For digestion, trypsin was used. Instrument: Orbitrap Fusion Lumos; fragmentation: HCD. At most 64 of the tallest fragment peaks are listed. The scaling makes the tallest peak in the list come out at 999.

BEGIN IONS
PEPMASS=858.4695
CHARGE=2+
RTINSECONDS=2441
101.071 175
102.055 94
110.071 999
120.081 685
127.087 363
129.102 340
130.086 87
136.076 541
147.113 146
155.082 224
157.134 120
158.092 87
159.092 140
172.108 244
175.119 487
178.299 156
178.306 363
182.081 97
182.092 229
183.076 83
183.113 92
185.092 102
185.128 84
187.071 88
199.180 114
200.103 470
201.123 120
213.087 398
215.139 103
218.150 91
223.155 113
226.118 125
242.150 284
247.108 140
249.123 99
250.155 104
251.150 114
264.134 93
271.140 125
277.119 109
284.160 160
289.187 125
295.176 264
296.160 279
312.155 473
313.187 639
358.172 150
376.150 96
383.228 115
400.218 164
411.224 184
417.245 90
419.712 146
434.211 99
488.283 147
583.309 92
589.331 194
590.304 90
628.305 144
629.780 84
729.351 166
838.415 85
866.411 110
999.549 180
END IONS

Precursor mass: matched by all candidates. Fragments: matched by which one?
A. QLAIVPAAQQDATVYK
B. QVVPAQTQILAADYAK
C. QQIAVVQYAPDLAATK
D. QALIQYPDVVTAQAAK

The answer is D. Matched b and y ions per candidate: 3 for A, 2 for B, 1 for C and 9 for D.

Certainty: 0.99
What each peak is:
a1 101.071
y1-H2O 129.102
y1-NH3 130.086
imm Y 136.076
y1 147.113
a2 172.108
b2-H2O 182.092
b2-NH3 183.076
b2 200.103
y2-NH3 201.123
y2 218.150
int AQA 271.140
y3 289.187
b3-H2O 295.176
b3-NH3 296.160
int PDV 312.155
b3 313.187
int YPD 376.150
y4-NH3 400.218
int PDVV 411.224
y4 417.245
y5 488.283
int PDVVTA 583.309
y6 589.331
y10 999.549